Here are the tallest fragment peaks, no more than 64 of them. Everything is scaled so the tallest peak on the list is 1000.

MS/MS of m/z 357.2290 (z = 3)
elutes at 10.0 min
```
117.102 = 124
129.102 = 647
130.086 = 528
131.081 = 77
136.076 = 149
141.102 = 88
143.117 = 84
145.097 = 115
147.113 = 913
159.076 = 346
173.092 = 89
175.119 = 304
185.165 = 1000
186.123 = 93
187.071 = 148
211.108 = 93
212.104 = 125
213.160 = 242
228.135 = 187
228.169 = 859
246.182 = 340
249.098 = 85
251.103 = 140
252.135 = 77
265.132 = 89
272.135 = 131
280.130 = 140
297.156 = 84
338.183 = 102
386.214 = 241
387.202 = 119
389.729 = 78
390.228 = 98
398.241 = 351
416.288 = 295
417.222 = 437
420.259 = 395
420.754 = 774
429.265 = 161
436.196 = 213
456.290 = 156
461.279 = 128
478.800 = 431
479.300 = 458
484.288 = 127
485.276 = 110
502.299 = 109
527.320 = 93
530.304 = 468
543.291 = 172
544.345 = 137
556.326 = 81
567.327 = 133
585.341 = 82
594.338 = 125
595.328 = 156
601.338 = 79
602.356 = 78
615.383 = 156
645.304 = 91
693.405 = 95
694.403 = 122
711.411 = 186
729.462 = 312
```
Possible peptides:
- IVQK(cam)QGIVK (prob. 0.75)
Measured neutral mass: 1068.665 Da
Peak labels:
- a2, 185.165
- y1, 147.113
- y2-18, 228.169
- y7-17^2, 420.754
- y1-18, 129.102
- y1-17, 130.086
- y8^2 13C, 479.300
- y8^2, 478.800
- int. QGIV, 398.241
- y2, 246.182
- y6, 729.462
- y4, 416.288
- b2, 213.160
- b6, 711.411
- y7^2, 429.265
- y5, 544.345
- int. K(cam)QGI, 484.288
- b6-18, 693.405
- y5-17, 527.320

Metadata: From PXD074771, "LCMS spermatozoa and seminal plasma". The sample is from Equus caballus. Paired proteomic comparison of seminal plasma and spermatozoa fractions obtained from the same ejaculates of adult stallions. The aim is to compare abundance-based functional specialization between the two semen compartments. Recorded for this sample: material: seminal plasma. The proteins were cleaved with trypsin. Fragmentation was carried out by HCD, with Q Exactive HF as the instrument.